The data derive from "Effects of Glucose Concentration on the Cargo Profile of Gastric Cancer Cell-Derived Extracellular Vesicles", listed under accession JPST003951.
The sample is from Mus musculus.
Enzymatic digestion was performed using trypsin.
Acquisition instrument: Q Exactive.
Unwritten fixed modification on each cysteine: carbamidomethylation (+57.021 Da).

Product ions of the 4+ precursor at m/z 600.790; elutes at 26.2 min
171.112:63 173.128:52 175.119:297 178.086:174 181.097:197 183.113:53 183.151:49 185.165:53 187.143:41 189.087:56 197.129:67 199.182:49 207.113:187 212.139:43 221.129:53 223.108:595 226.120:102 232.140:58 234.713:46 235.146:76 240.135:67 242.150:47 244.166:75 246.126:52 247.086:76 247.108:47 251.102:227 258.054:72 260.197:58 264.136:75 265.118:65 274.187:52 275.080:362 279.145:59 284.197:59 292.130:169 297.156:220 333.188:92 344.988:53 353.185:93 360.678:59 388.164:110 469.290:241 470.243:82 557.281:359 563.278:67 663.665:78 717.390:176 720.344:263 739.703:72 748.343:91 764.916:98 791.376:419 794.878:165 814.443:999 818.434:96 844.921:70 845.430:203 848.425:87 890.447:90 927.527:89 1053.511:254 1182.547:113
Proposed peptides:
#1 YSYQYTVANKEYVAYSHTGR (confident, 99%)
Mods: none
Elemental formula: C109H154N28O34
Monoisotopic mass: 2399.1182 Da
Share of listed intensity explained: 37%
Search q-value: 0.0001
Species: Mus musculus
Precursor neutral mass: 2399.131 Da
Order taken from the database: Y1-S2, Y3-Y5, T6-K10
Interpreted peaks:
175.119,y1
223.108,a2
232.140,y2
251.102,b2
279.145,y5^2
333.188,y3
360.678,y6^2
388.164,YSH internal
470.243,y4
557.281,y5
720.344,y6
791.376,y7
848.425,y15^2
890.447,y8
1053.511,y9
1182.547,y10